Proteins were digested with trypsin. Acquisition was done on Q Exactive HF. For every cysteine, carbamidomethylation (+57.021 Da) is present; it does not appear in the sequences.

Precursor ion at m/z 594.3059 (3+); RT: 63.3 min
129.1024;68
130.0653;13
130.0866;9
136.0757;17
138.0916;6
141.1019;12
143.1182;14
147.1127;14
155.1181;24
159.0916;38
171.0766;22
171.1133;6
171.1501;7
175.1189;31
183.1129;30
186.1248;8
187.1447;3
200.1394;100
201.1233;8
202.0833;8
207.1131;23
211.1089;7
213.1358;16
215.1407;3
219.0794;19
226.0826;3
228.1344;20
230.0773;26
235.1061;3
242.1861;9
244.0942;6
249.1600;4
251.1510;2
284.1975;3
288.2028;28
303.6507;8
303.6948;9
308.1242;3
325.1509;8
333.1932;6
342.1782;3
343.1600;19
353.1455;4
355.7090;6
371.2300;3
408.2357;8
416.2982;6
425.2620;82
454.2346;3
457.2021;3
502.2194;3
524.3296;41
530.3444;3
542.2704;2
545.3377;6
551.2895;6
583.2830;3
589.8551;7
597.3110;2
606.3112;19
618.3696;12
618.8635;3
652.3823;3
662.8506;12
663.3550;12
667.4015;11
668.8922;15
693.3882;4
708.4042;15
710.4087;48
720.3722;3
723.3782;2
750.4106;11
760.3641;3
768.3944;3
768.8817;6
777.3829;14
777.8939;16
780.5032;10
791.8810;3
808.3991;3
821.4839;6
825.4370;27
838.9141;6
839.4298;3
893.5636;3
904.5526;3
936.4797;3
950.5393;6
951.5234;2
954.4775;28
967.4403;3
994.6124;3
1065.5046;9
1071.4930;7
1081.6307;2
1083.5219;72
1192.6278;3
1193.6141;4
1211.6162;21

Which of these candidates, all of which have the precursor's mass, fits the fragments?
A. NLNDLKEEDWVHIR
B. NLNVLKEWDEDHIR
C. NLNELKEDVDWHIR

A: NLNDLKEEDWVHIR. Matched b and y ion counts: 19 for A, 8 for B and 9 for C.

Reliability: 0.99
Matched peaks: 175.12: y1+, 288.20: y2+, 425.26: y3+, 213.14: y3++, 524.33: y4+, 710.41: y5+, 355.71: y5++, 825.44: y6+, 954.48: y7+, 1083.52: y8+, 1211.62: y9+, 606.31: y9++, 662.85: y10++, 720.37: y11++, 777.38: y12++, 228.13: b2+, 342.18: b3+, 457.20: b4+, 1071.49: b9+, 408.24: y3-NH3+, 693.39: y5-NH3+, 1065.50: y8-H2O+, 1193.61: y9-H2O+, 597.31: y9-H2O++, 768.88: y12-NH3++, 211.11: b2-NH3+, 325.15: b3-NH3+, 200.14: a2+, 202.08: internal ND-CO, 230.08: internal ND, 242.19: internal LK, 251.15: internal HI, 343.16: internal LND, 371.23: internal LKE, 159.09: immonium W, 663.36: y10++ isotope
Likely also present: GLIYTGPSTILHNLRK [z=3] - 147.11: y1+, 171.11: b2+, 284.20: b3+, 416.30: y3+, 530.34: y4+, 667.40: y5+, 893.56: y7+, 994.61: y8+